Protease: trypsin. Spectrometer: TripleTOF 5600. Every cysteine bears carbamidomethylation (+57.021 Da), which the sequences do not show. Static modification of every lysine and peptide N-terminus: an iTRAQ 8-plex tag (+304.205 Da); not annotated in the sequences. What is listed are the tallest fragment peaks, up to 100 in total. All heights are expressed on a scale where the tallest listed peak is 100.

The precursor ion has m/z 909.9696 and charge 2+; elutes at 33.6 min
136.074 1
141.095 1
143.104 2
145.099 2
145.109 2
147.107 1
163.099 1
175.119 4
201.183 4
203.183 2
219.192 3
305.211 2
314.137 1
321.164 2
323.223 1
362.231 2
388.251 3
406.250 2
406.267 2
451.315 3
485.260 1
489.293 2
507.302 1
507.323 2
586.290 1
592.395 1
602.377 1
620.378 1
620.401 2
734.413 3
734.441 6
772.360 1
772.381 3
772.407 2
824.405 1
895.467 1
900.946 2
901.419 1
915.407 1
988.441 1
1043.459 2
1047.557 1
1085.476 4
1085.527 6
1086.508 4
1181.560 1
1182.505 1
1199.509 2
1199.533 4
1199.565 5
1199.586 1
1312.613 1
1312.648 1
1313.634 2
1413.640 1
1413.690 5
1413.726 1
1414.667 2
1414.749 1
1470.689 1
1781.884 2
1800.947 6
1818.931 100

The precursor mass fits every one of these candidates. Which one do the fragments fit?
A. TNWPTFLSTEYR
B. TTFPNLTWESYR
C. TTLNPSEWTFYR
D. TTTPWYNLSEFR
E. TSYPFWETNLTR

TTLNPSEWTFYR, listed as C.

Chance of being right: 99%
Fragment annotation: 136.074 (imm Y); 175.119 (y1); 406.267 (b1); 489.293 (b2-18); 507.302 (b2); 586.290 (y4); 592.395 (a3); 602.377 (b3-18); 620.401 (b3); 734.441 (b4); 772.381 (y5); 901.419 (y6); 988.441 (y7); 1047.557 (b7); 1085.527 (y8); 1181.560 (y9-18); 1182.505 (y9-17); 1199.533 (y9); 1312.648 (y10); 1413.690 (y11); 1818.931 (p)